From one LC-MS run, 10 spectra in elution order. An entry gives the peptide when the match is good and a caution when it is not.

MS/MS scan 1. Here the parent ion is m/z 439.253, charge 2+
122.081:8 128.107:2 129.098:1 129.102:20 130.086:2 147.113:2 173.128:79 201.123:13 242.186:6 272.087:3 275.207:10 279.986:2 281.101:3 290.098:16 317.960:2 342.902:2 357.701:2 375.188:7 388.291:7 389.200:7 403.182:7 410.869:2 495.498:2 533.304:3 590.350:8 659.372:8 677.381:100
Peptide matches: {"SISSDLKK": "95%"}
Molecular formula: C37H68N10O14; Theoretical neutral mass: 876.4916 Da; Neutral mass: 876.491 Da
Annotation: 147.11 [y1], 275.21 [y2], 388.29 [y3], 590.35 [y5], 677.38 [y6], 201.12 [b2], 375.19 [b4], 129.10 [y1-H2O], 130.09 [y1-NH3], 659.37 [y6-H2O], 173.13 [a2], 242.19 [LK internal], 272.09 [SSD-H2O internal], 290.10 [SSD internal], 403.18 [ISSD internal]

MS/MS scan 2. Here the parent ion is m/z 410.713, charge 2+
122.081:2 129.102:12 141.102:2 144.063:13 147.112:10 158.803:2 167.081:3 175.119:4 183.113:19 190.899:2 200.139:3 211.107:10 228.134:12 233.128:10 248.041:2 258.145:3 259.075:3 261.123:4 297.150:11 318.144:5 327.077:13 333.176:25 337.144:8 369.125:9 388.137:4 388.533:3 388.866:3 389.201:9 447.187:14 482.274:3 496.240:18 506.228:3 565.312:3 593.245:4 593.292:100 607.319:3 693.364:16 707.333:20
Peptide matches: {"INPYGEK": "95%"}
Molecular formula: C37H57N9O12; Theoretical neutral mass: 819.4127 Da; Species: Spironucleus salmonicida; Neutral mass: 819.411 Da
Annotation: 147.11 [y1], 333.18 [y3], 496.24 [y4], 593.29 [y5], 297.15 [y5++], 707.33 [y6], 228.13 [b2], 129.10 [y1-H2O], 258.15 [y2-H2O], 211.11 [b2-NH3], 200.14 [a2], 233.13 [PY-CO internal], 261.12 [PY internal], 318.14 [PYG internal], 447.19 [PYGE internal]

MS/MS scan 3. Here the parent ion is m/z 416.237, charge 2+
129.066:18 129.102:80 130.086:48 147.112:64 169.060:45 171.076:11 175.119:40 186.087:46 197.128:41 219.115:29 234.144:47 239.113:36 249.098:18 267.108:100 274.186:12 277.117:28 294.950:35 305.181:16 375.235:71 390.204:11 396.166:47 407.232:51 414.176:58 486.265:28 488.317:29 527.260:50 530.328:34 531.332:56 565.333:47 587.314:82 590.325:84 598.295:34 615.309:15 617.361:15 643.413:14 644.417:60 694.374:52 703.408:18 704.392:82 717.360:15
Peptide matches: {"QLSQLSR": "75%", "something unlisted": "25%"}
Neutral mass: 830.459 Da
Annotation: 175.12 [y1], 375.24 [y3], 590.33 [y5], 703.41 [y6], 486.27 [y4-NH3], 407.23 [precursor-H2O++]

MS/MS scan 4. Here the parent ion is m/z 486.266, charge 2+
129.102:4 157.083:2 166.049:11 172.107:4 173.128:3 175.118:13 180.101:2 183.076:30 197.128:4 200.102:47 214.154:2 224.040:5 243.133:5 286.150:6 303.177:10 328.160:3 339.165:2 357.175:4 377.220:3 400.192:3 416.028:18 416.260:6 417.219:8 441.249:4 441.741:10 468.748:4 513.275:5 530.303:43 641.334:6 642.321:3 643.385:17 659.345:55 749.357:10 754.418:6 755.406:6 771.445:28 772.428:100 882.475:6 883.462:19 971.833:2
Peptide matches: {"AQIENLQR": "99%"}
Molecular formula: C40H70N14O14; Theoretical neutral mass: 970.5196 Da; Species: Spironucleus salmonicida; Neutral mass: 970.517 Da
Annotation: 175.12 [y1], 303.18 [y2], 416.26 [y3], 530.30 [y4], 659.35 [y5], 772.43 [y6], 200.10 [b2], 286.15 [y2-NH3], 513.28 [y4-NH3], 641.33 [y5-H2O], 642.32 [y5-NH3], 754.42 [y6-H2O], 755.41 [y6-NH3], 882.48 [y7-H2O], 883.46 [y7-NH3], 441.74 [y7-H2O++], 183.08 [b2-NH3], 172.11 [a2], 243.13 [IE internal], 339.17 [IEN-H2O internal], 357.18 [IEN internal]

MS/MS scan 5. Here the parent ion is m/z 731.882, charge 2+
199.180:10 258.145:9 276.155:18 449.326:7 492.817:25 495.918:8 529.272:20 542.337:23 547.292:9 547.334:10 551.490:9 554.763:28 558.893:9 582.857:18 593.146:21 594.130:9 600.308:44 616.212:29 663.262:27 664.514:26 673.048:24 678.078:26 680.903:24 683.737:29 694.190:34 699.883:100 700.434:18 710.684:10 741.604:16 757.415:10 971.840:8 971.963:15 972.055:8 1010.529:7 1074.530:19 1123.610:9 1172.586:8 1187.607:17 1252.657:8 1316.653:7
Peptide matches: {"QFLTQINDNLEK": "35%", "ILM(ox)ETRDQAIEK": "25%", "something unlisted": "40%"}
More than one peptide fits the precursor and some of the fragments.
Neutral mass: 1461.749 Da
Annotation, assuming the first: 276.16 [y2], 1074.53 [b9], 1187.61 [b10], 1316.65 [b11], 258.15 [y2-H2O], 529.27 [y9-NH3++], 600.31 [b5-H2O]

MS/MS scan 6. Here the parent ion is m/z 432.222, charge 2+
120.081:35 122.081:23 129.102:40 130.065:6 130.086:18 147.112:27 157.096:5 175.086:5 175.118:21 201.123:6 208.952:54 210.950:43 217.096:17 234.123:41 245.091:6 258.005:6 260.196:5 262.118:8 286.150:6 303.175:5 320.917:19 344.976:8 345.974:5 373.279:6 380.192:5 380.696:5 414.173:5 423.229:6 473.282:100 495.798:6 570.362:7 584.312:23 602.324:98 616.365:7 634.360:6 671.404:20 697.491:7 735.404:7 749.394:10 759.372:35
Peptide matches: {"NFEGIQR": "85%", "something unlisted": "15%"}
Molecular formula: C37H58N12O12; Theoretical neutral mass: 862.4297 Da; Neutral mass: 862.429 Da
Annotation: 175.12 [y1], 303.18 [y2], 473.28 [y4], 602.32 [y5], 749.39 [y6], 262.12 [b2], 286.15 [y2-NH3], 584.31 [y5-H2O], 245.09 [b2-NH3], 234.12 [a2], 120.08 [Imm-F]

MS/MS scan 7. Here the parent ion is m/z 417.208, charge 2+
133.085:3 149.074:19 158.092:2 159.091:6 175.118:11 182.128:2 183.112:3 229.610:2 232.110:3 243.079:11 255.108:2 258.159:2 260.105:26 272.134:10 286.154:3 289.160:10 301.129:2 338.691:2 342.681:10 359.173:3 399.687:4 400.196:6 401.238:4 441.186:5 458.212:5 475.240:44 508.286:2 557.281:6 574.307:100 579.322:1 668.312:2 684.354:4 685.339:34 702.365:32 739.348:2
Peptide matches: {"MHGFSVR": "40%", "something unlisted": "60%"}
Neutral mass: 832.401 Da
Annotation: 175.12 [y1], 508.29 [y4], 702.37 [y6], 158.09 [y1-NH3], 684.35 [y6-H2O], 685.34 [y6-NH3], 342.68 [y6-H2O++]

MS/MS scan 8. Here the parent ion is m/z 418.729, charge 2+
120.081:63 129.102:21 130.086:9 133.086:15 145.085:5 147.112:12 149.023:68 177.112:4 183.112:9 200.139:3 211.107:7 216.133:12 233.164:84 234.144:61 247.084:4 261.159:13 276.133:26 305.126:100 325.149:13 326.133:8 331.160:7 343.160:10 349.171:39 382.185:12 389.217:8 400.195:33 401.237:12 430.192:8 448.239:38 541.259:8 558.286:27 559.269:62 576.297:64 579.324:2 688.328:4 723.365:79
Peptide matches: {"LFQVDSK": "98%"}
Molecular formula: C38H61N9O12; Theoretical neutral mass: 835.4440 Da; Species: Spironucleus salmonicida; Neutral mass: 835.443 Da
Annotation: 147.11 [y1], 234.14 [y2], 349.17 [y3], 448.24 [y4], 576.30 [y5], 723.37 [y6], 261.16 [b2], 389.22 [b3], 129.10 [y1-H2O], 130.09 [y1-NH3], 216.13 [y2-H2O], 331.16 [y3-H2O], 558.29 [y5-H2O], 559.27 [y5-NH3], 233.16 [a2], 276.13 [FQ internal], 343.16 [QVD internal], 430.19 [QVDS internal], 120.08 [Imm-F]

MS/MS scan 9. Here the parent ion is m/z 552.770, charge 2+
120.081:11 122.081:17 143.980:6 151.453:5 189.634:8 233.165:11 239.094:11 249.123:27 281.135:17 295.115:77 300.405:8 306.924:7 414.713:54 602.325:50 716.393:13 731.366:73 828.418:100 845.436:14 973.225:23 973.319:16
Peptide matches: {"EFPEDAQLR": "80%", "something unlisted": "20%"}
Neutral mass: 1103.525 Da
Annotation: 602.33 [y5], 731.37 [y6], 828.42 [y7], 414.71 [y7++], 249.12 [a2], 120.08 [Imm-F]

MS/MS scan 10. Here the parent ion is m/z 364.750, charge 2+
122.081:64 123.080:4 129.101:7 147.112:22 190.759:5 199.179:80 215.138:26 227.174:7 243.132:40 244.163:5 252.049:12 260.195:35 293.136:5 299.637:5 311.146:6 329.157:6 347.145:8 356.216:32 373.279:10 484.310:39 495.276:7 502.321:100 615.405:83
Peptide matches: none found
Neutral mass: 727.485 Da

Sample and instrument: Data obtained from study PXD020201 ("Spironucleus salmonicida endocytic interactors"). Sample species: Spironucleus salmonicida. Native anti-HA co-immunoprecipitation from wild-type and HA-CHC transgenic S. salmonicida trophozoites without cross-linking; SDS-PAGE, Instant blue staining, in-gel trypsin digestion; label-free LC-MS/MS on Orbitrap Fusion Lumos; Scaffold spectral-count filtering. Proteolytic enzyme: trypsin. The instrument used was Orbitrap Fusion Lumos.